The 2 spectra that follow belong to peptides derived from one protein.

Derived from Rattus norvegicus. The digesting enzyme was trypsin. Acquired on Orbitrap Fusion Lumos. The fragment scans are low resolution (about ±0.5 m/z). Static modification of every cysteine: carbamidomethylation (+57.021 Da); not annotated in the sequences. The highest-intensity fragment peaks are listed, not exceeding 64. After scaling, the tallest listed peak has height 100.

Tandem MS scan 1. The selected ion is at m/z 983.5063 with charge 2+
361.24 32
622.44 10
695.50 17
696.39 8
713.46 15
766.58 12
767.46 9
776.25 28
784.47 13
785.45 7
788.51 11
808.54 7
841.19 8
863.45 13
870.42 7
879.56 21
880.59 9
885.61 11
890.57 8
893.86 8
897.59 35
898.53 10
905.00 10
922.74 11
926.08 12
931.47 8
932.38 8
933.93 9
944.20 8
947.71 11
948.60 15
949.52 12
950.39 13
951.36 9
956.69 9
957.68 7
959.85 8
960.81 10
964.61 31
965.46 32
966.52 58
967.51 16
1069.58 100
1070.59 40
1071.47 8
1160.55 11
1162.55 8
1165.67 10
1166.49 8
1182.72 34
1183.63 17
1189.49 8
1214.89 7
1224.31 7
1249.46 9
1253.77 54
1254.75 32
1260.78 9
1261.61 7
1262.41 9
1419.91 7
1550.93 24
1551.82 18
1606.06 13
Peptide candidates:
1. ASQEPSIALSPPAGLADWR | 99%
Annotated peaks:
* 1069.58 = y10
* 966.52 = b10-H2O
* 1253.77 = y12
* 1070.59 = y10 iso1
* 897.59 = b9
* 1182.72 = y11
* 1254.75 = y12 iso1
* 361.24 = y2
* 776.25 = y15^2
* 1550.93 = y15
* 879.56 = b9-H2O
* 1551.82 = y15 iso1
* 695.50 = b7-H2O
* 1183.63 = y11 iso1
* 967.51 = b10-H2O iso1
* 713.46 = b7
* 784.47 = b8
* 766.58 = b8-H2O
* 788.51 = y7
* 885.61 = y8
* 898.53 = b9 iso1
* 1165.67 = y11-NH3
* 880.59 = b9-H2O iso1
* 1166.49 = y11-NH3 iso1
* 1419.91 = b15
* 785.45 = b8 iso1

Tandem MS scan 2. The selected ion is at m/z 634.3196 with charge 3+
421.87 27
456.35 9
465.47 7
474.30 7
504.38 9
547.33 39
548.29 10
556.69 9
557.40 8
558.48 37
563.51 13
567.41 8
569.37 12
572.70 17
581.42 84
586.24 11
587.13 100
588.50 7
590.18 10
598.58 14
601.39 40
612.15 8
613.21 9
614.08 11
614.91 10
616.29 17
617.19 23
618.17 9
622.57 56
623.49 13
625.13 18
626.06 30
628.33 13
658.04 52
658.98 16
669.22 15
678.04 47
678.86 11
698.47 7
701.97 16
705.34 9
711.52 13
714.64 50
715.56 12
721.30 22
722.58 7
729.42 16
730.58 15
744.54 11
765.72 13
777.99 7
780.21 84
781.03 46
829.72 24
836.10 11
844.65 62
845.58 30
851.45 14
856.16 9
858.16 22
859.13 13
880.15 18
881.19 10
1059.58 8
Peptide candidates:
1. AATVMLAAGWSHASPAGFR | 99%
Annotated peaks:
* 780.21 = y15^2
* 622.57 = y12^2
* 658.04 = y13^2
* 714.64 = y14^2
* 678.04 = b14^2
* 547.33 = y5
* 558.48 = y10^2
* 421.87 = y8^2
* 829.72 = y16^2
* 617.19 = y6-NH3
* 880.15 = y17^2
* 616.29 = y6-H2O
* 729.42 = b8
* 628.33 = prec-H2O^3
* 548.29 = y5 iso1
* 705.34 = y7
* 618.17 = y6-NH3 iso1
* 1059.58 = b11
* 465.47 = y9^2
* 474.30 = b5

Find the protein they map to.
Acyl-coenzyme A diphosphatase NUDT19 (Nudt19, Q6AYD9).

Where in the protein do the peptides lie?
AATVMLAAGWSHASPAGFR (10-28), ASQEPSIALSPPAGLADWR (130-148).

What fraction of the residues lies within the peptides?
They cover 11% of the protein, 38 of its 357 residues.